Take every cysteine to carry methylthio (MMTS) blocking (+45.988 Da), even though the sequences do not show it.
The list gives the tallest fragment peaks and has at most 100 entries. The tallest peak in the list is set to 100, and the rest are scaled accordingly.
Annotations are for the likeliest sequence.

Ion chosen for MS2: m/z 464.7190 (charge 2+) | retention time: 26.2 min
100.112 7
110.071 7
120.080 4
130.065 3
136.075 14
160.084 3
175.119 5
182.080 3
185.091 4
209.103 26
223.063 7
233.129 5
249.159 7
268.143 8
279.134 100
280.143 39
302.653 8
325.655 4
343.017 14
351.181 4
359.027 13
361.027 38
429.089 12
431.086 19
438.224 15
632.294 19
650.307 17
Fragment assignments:
  182.080 y1
  279.134 y2
  209.103 b2
  280.143 b3
  650.307 b6
  325.655 b6++
  632.294 b6-H2O
  185.091 internal PS
  110.071 immonium H
  136.075 immonium Y
Best match: AHAWPSPY (90%)
Formula: C45H57N11O11; Monoisotopic mass: 927.4239 Da; Precursor mass error: -0.5 ppm; Share of listed intensity explained: 58%; Bond coverage: 4 of 7; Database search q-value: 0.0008; Source protein: Retinoic acid-induced protein 3 (GPRC5A, Q8NFJ5); Location: 340-347; Peptide ends: one end was not made by the enzyme; Residues whose order the peaks leave open: A1-H2, W4-S6

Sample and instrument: The biological material was derived from Homo sapiens. The study tests whether human amniotic fluid glycoproteins bind the macrophage galactose-type C-type lectin (MGL, CLEC10A), a possible immunoregulatory route during pregnancy. Amniotic fluid proteins were isolated by MGL pull-down and by the GalNAc-binding lectins WFL and VVL, and identified by LC-MS/MS. MGL-isolated proteins were also separated by gel into fractions. Sample details: material: amniotic fluid. The proteins underwent trypsin digestion. Measured on Orbitrap Exploris 480.